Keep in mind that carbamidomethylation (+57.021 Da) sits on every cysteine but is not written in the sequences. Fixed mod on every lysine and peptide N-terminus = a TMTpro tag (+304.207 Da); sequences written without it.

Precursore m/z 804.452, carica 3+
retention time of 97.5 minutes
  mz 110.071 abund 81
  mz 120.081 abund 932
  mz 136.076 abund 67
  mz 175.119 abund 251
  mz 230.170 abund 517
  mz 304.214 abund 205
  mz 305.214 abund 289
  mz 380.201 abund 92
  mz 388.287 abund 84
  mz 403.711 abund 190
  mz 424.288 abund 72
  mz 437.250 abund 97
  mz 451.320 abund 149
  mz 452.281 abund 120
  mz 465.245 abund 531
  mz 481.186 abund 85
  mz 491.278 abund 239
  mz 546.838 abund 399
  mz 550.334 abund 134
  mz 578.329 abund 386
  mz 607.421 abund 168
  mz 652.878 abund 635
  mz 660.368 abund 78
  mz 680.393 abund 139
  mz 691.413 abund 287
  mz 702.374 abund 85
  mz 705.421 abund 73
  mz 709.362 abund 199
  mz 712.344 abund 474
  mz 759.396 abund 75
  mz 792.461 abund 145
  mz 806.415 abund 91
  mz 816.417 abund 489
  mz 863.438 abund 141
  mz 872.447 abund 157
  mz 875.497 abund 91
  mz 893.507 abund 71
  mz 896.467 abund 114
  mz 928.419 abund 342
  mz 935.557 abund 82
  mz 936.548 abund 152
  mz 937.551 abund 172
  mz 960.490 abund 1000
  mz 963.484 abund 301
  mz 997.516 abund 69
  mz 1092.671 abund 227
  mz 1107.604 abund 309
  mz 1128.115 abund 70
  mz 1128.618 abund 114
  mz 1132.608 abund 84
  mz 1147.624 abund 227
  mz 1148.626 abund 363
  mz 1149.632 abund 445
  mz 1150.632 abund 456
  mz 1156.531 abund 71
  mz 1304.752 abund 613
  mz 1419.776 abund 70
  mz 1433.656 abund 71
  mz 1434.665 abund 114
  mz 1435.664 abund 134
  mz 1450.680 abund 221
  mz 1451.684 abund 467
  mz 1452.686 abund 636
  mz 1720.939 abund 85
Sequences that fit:
- CILTTVDPDTGVIDRK, probability 0.99
Modified residues: only the fixed ones
Calculated mass: 2410.3387 Da
Intensity explained: 32%
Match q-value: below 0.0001
From protein: Mitochondrial amidoxime reducing component 2 (MTARC2, Q969Z3)
Protein positions: 272-287
Protein's organism: Homo sapiens
Precursor neutral mass: 2410.334 Da
Residues the ladder does not order: P8-D9, T10-D14
Fragment matches:
451.320,y1
607.421,y2
304.214,y2^2
1092.671,y7
546.838,y7^2
1304.752,y9
652.878,y9^2
1419.776,y10
1720.939,y13
465.245,b1
578.329,b2
691.413,b3
792.461,b4
893.507,b5
1107.604,b7
705.421,y3-NH3
875.497,b5-H2O
437.250,a1
550.334,a2
305.214,cleaved tag
Probable co-eluting peptide: FLDTDTICYR, charge 2, m/z 804.41; its peaks: y1 175.119, b3 680.393, y5 712.344, b5 896.467, y7 928.419, b6 997.516, y9 1156.531

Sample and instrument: Taxonomy: Homo sapiens. Proteolytic enzyme: trypsin. Fragmentation by HCD; spectra measured on Orbitrap Exploris 480.